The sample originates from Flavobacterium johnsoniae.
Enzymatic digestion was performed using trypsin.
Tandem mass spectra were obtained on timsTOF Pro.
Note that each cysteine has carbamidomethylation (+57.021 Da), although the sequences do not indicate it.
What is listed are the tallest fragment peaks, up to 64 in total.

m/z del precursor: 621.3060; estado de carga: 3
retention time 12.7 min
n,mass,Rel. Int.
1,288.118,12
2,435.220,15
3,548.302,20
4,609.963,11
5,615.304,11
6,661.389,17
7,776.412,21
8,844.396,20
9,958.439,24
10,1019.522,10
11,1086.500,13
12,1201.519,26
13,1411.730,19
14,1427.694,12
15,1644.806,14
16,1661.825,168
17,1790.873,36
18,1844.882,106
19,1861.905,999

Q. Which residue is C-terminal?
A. Residue: lysine (K).

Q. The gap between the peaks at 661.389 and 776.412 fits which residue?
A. The gap equals 115.023 and corresponds to aspartate (D), which has a residue mass of 115.027.

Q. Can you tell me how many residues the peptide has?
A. Residue count: 16.

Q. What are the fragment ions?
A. 288.12 -> b3 | 435.22 -> y4 | 548.30 -> y5 | 615.30 -> precursor-H2O³⁺ | 661.39 -> y6 | 776.41 -> y7 | 844.40 -> b7 | 958.44 -> b8 | 1086.50 -> b9 | 1201.52 -> b10 | 1411.73 -> y12 | 1427.69 -> b12 | 1644.81 -> y14-NH3 | 1661.83 -> y14 | 1790.87 -> y15 | 1861.91 -> precursor

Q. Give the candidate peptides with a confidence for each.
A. AESYKQHNQDLINSSK, high

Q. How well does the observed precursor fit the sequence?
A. Against the calculated m/z of 621.3061, the error is -0.2 ppm.

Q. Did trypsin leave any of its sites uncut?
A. Number missed: 1, directly after K5.